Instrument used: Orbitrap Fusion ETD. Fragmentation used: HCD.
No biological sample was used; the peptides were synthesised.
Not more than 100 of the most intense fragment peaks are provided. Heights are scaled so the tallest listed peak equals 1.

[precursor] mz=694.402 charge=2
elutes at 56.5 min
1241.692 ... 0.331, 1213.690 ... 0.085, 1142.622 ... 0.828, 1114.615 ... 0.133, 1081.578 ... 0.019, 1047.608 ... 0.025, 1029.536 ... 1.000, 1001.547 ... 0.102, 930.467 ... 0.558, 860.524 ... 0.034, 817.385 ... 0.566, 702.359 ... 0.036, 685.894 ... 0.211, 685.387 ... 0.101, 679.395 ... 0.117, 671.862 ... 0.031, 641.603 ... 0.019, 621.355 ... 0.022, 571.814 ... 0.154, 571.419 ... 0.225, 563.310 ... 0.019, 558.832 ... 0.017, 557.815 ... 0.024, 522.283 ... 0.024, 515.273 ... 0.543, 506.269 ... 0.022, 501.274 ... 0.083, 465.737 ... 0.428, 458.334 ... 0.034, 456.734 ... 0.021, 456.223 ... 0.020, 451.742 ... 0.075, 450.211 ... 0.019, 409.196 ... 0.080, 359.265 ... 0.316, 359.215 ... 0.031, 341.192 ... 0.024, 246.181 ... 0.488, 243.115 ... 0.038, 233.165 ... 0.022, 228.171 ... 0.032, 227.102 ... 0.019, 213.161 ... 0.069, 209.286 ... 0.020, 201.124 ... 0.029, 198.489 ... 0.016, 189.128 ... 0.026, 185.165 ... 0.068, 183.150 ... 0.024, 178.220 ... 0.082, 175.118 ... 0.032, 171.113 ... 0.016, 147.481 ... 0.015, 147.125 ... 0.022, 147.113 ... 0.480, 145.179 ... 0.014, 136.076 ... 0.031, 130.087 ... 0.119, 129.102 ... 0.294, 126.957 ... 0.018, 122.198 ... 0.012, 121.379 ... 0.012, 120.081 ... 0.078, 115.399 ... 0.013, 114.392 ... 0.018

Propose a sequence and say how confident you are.
SPRDFVDLVLVK
Chance of being right: 99%

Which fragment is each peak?
imm(F) (120.081); y_1-H2O (129.102); y_1-NH3 (130.087); y_1 (147.113); internal-LV-CO (185.165); internal-LV (213.161); y_2-H2O (228.171); y_2 (246.181); b_3 (341.192); y_3 (359.265); b_7++ (409.196); b_4 (456.223); b_8-H2O++ (456.734); y_4 (458.334); b_8++ (465.737); b_9-H2O++ (506.269); b_9++ (515.273); y_5 (571.419); b_10++ (571.814); b_11++ (621.355); parent-NH3++ (685.894); b_6 (702.359); b_7 (817.385); b_8 (930.467); a_9 (1001.547); b_9 (1029.536); y_9 (1047.608); a_10 (1114.615); b_10 (1142.622); a_11 (1213.690); b_11 (1241.692)